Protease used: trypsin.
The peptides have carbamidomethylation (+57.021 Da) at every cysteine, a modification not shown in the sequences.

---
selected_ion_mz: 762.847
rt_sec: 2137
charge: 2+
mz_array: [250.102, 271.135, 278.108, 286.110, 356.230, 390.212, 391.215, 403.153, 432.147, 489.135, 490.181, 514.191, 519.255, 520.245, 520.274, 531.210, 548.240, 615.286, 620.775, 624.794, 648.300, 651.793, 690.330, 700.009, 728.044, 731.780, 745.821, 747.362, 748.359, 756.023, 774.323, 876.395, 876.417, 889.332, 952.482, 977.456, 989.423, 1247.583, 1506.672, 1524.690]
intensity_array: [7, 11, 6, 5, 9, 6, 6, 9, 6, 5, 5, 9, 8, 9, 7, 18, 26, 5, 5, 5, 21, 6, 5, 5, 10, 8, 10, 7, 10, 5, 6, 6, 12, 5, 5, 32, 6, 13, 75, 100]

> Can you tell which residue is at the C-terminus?
Lysine, written K.

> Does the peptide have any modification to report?
No modification to report.

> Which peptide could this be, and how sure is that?
YNGNVTEVEEWGK
Est. probability: 99%
Next best: nothing close

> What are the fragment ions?
278.108 (b2), 390.212 (y3), 432.147 (b4-NH3), 519.255 (y4), 531.210 (b5-NH3), 548.240 (b5), 615.286 (y11-H2O++), 648.300 (y5), 747.362 (y6), 876.417 (y7), 977.456 (y8), 989.423 (b9-NH3), 1247.583 (y11), 1524.690 (precursor)

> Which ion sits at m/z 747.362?
Identity of m/z 747.362: y6 - the last 6 residues (VEEWGK), charge 1+.